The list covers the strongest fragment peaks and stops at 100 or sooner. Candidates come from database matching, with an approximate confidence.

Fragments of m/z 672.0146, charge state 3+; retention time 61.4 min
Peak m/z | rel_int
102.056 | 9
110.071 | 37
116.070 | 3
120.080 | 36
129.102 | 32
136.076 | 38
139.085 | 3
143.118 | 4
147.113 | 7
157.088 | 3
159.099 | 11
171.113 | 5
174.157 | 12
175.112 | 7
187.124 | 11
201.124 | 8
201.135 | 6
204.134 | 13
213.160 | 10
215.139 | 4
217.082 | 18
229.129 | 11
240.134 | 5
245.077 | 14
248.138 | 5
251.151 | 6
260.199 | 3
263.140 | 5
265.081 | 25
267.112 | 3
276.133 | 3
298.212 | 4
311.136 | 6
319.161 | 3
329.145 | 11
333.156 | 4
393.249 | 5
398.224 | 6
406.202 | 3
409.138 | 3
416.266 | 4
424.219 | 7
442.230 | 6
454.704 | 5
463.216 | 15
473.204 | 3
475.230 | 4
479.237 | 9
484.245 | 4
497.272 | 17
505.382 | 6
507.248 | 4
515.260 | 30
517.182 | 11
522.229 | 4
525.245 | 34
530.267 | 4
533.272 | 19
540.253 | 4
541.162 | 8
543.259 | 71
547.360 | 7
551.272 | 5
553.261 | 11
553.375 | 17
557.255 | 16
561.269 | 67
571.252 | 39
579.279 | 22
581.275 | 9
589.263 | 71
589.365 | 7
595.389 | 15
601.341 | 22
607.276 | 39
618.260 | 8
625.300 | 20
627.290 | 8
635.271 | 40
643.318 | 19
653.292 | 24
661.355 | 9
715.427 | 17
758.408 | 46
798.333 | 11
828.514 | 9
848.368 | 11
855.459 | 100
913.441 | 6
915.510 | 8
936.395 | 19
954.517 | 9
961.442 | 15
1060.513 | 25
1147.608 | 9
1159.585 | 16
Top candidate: DEYGVFHLVVPPVVGSDGK, probability 0.99
PTMs: none
Molecular formula: C93H140N22O28
Precursor mass error: +0.6 ppm
Matched intensity: 32%
Cleavages seen: 11 of 18
Measured neutral mass: 2013.022 Da
Ions assigned:
102.056  imm. E
110.071  imm. H
120.080  imm. F
129.102  y1-H2O
136.076  imm. Y
147.113  y1
204.134  y2
217.082  a2
245.077  b2
319.161  y3
393.249  internal-VVPP
463.216  y5
661.355  y7
758.408  y8
848.368  b7
855.459  y9
954.517  y10
961.442  b8
1060.513  b9
1159.585  b10

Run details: The peptides result from digestion with trypsin.